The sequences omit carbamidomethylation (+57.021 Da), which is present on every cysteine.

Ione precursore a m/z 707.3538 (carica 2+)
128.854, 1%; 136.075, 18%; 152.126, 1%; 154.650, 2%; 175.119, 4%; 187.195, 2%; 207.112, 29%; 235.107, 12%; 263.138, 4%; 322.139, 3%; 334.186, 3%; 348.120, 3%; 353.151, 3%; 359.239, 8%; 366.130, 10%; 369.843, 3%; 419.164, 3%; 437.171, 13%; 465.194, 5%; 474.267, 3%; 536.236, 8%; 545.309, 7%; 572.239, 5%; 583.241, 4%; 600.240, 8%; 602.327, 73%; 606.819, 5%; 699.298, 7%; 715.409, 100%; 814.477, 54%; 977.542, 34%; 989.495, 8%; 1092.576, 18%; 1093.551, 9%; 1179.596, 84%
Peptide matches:
- AYSDYVIGADAIR, probability 0.99
PTMs: none | Formula: C63H96N16O21 | Calculated mass: 1412.6936 Da | Precursor mass error: -0.4 ppm | Explained intensity: 90% | Cleavages seen: 10 of 12 | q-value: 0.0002 | Source protein: Grasp65 (Grasp65, Q9VW57) | Position in protein: 131-143 | Species: Drosophila melanogaster | Neutral mass: 1412.693 Da | Residues the ladder does not order: A1-Y2, A11-I12
Explained peaks:
128.854, 1% <?>; 136.075, 18% <Imm-Y>; 152.126, 1% <?>; 154.650, 2% <?>; 175.119, 4% <y1+>; 187.195, 2% <?>; 207.112, 29% <a2+>; 235.107, 12% <b2+>; 263.138, 4% <internal YV>; 322.139, 3% <b3+>; 334.186, 3% <?>; 348.120, 3% <internal YSD-H2O>; 353.151, 3% <?>; 359.239, 8% <y3+>; 366.130, 10% <internal YSD>; 369.843, 3% <?>; 419.164, 3% <b4-H2O+>; 437.171, 13% <b4+>; 465.194, 5% <?>; 474.267, 3% <y4+>; 536.236, 8% <?>; 545.309, 7% <y5+>; 572.239, 5% <a5+>; 583.241, 4% <?>; 600.240, 8% <b5+>; 602.327, 73% <y6+>; 606.819, 5% <?>; 699.298, 7% <b6+>; 715.409, 100% <y7+>; 814.477, 54% <y8+>; 977.542, 34% <y9+>; 989.495, 8% <?>; 1092.576, 18% <y10+>; 1093.551, 9% <?>; 1179.596, 84% <y11+>

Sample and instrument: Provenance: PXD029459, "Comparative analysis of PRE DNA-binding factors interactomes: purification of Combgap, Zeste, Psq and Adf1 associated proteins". Sampled organism(s): Drosophila melanogaster. S2 nuclear extract immunoprecipitated with antibody-coupled protein A Sepharose, SDS elution, TCA precipitation, SDC reduction/alkylation, trypsin digestion, SDB-RPS StageTip cleanup; nanoLC C18 reverse phase, Orbitrap Fusion Lumos, DDA with HCD. Conditions of this sample: strain: S2 cells; material: nuclear extract; extract: immunoprecipitation eluate. Cleaved with trypsin. The instrument was Orbitrap Fusion Lumos.